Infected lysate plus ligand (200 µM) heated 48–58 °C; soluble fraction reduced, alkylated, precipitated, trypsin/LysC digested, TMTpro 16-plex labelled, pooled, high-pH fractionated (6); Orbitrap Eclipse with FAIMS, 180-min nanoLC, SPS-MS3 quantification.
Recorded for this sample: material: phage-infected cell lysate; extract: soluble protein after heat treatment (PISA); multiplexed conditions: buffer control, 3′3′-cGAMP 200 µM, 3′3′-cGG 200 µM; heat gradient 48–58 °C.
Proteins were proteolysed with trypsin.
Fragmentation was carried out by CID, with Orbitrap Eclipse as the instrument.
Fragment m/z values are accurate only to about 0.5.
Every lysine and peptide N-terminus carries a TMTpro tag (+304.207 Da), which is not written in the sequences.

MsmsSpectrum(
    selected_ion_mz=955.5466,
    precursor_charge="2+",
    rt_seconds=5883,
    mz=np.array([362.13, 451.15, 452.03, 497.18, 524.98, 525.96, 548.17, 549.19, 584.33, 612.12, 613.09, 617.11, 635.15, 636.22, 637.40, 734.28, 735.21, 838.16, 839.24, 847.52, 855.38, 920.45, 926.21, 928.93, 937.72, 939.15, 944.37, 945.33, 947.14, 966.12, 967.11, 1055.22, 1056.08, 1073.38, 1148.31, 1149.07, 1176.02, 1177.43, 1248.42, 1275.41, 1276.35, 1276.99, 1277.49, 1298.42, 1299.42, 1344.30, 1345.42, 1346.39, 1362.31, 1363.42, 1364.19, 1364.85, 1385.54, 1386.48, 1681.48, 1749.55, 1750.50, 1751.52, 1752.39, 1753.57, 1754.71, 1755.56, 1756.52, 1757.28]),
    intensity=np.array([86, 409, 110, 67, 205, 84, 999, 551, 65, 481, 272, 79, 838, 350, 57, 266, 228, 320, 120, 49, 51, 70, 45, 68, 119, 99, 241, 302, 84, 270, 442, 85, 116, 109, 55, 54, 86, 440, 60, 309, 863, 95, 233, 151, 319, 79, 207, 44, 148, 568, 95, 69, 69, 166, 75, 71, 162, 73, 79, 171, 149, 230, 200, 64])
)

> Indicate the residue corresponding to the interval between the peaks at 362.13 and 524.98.
The residue mass of tyrosine (Y) is 163.06, which matches the gap of 162.85.

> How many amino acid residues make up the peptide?
12 residues long.

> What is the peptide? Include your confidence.
1) GYSPEQPIVSPK: confident

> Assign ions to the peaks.
451.15: y1, 548.17: y2, 635.15: y3, 734.28: y4, 847.52: y5, 944.37: y6, 1298.42: y9, 1385.54: y10, 362.13: b1, 524.98: b2, 612.12: b3, 838.16: b5, 966.12: b6, 1275.41: b9, 617.11: y3-H2O, 1345.42: b10-NH3, 497.18: a2, 1148.31: a8, 947.14: precursor-NH3 2+, 452.03: y1 isotope, 525.96: b2 isotope, 636.22: y3 isotope, 839.24: b5 isotope, 1346.39: b10-NH3 isotope

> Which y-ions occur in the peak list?
y1, y2, y3, y4, y5, y6, y9 and y10.

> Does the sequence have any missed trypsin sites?
Count: 0.

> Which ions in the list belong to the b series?
b1, b2, b3, b5, b6 and b9.

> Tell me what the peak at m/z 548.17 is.
The peak at m/z 548.17 is y2: the last 2 residues (PK), charge 1+.